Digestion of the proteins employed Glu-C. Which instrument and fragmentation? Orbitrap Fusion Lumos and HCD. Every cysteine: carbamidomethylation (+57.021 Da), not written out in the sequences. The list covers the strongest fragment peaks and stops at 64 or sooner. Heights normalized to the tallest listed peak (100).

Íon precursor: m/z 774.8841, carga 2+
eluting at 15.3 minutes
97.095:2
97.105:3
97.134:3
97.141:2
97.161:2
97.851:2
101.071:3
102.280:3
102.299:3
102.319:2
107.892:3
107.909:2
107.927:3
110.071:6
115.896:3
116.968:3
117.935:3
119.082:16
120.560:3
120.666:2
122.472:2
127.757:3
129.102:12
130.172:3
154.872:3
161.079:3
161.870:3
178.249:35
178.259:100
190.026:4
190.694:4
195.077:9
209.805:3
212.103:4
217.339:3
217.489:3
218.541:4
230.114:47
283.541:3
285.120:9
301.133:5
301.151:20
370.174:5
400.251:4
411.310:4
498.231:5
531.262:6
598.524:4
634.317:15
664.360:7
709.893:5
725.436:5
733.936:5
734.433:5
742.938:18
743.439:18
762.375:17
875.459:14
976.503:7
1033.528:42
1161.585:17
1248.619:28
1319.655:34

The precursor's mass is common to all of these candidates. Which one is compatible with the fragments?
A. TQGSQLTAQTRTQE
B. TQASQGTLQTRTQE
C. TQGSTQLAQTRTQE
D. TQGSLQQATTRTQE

B. Counting the matched b and y ions gives 4 for A, 10 for B, 4 for C and 3 for D.

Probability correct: 99%
Identified fragments: {"immonium Q": 101.071, "b2-H2O": 212.103, "b2": 230.114, "b3": 301.151, "b4-H2O": 370.174, "b5-H2O": 498.231, "y5": 634.317, "y6": 762.375, "y7": 875.459, "y8": 976.503, "y9": 1033.528, "y10": 1161.585, "y11": 1248.619, "y12": 1319.655}